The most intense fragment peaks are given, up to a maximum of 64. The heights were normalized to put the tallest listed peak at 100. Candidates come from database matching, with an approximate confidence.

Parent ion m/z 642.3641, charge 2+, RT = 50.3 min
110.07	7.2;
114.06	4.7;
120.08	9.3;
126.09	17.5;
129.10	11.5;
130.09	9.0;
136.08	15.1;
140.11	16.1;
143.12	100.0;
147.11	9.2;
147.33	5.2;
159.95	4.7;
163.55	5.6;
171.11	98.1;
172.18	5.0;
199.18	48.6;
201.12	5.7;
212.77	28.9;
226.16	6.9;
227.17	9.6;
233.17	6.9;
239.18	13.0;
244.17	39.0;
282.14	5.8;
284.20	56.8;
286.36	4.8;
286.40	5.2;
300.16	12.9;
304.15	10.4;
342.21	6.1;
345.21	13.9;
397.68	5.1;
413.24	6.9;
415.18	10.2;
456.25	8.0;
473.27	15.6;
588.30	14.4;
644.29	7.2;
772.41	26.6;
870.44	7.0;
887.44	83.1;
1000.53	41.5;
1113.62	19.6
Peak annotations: y1 (147.11) | y2 (244.17) | y3 (345.21) | y4 (473.27) | y5 (588.30) | y6 (772.41) | y7 (887.44) | y8 (1000.53) | y9 (1113.62) | b2 (171.11) | b3 (284.20) | y1-18 (129.10) | y1-17 (130.09) | y2-18 (226.16) | y4-17 (456.25) | a2 (143.12) | internal-LI-28 (199.18) | internal-LI (227.17) | internal-DK[+56.0262] (300.16) | internal-IDK[+56.0262] (413.24) | internal-DK[+56.0262]D (415.18)
Proposed peptides:
#1 AVLIDK[+56.0262]DQTPK 90%
Modifications: propionylation on K6
Elemental formula: C57H98N14O19
Calculated mass: 1282.7133 Da
Precursor mass error: +0.3 ppm
Explained intensity: 77%
Precursor neutral mass: 1282.714 Da
Residues whose order the peaks leave open: A1-V2

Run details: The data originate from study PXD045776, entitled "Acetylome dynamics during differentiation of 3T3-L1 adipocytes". Origin (species): Mus musculus. Urea lysis, reduction, alkylation, trypsin digestion; acetyl-lysine peptide immunoaffinity enrichment (PTMScan kit); label-free nano-LC (C18, 170 min gradient) on Q Exactive HF, positive mode, data-dependent top 10 acquisition. The sample: strain: 3T3-L1; material: differentiating adipocyte cells; extract: acetyl-lysine peptide immunoaffinity enrichment. Proteolysis was carried out with trypsin. Run on Q Exactive HF.